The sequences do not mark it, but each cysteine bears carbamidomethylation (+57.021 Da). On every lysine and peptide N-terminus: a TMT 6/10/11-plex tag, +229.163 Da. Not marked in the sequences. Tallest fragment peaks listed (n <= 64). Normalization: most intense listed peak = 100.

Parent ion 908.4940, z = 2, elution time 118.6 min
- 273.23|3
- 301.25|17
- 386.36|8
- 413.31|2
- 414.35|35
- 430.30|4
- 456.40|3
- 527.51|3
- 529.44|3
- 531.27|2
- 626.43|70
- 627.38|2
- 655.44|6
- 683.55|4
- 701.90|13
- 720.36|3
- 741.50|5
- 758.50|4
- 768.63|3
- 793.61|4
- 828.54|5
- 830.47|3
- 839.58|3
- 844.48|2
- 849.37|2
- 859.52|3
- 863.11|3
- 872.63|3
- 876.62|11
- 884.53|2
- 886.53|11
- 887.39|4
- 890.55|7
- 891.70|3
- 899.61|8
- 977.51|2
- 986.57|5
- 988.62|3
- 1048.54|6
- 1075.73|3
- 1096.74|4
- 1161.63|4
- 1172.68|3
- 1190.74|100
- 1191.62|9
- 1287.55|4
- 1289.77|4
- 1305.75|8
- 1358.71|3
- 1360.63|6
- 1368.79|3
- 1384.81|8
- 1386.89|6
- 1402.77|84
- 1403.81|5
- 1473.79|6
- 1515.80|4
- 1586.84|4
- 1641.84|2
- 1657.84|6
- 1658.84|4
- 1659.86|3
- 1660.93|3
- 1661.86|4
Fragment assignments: 430.30: y4+, 531.27: y5+, 741.50: y7+, 828.54: y8+, 986.57: y10+, 1190.74: y12+, 1305.75: y13+, 1402.77: y14+, 701.90: y14++, 1515.80: y15+, 758.50: y15++, 301.25: b1+, 414.35: b2+, 626.43: b4+, 683.55: b5+, 830.47: b6+, 988.62: b8+, 1075.73: b9+, 1386.89: b12+, 1641.84: b15+, 413.31: y4-NH3+, 1384.81: y14-H2O+, 1368.79: b12-H2O+, 273.23: a1+, 386.36: a2+, 655.44: a5+, 859.52: a7+, 899.61: parent-H2O++, 1191.62: y12+ iso1, 1403.81: y14+ iso1
Best hit: AIPN(+0.98)GFGTSPLTPSAR
Confidence in the match: confident, 99%
Cleavages seen: 11 of 15 | Source protein: Nuclear distribution protein nudE-like 1 (NDEL1, Q9GZM8) | Residues: 234-249

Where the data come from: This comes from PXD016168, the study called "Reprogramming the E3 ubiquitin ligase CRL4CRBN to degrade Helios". The origin of the sample is Homo sapiens. The sample: run type: fraction series; strain: Jurkat; material: cells; health: T-cell acute lymphoblastic leukemia cell line; time: 4 hours; tmt channels: vehicle (DMSO) x3, ALV1 1 µM, ALV2 1 µM; fraction: 19. Peptides were produced with trypsin as the protease. MS2 spectra: CID, acquired on Orbitrap Fusion Lumos. Fragment m/z values are accurate only to about 0.5.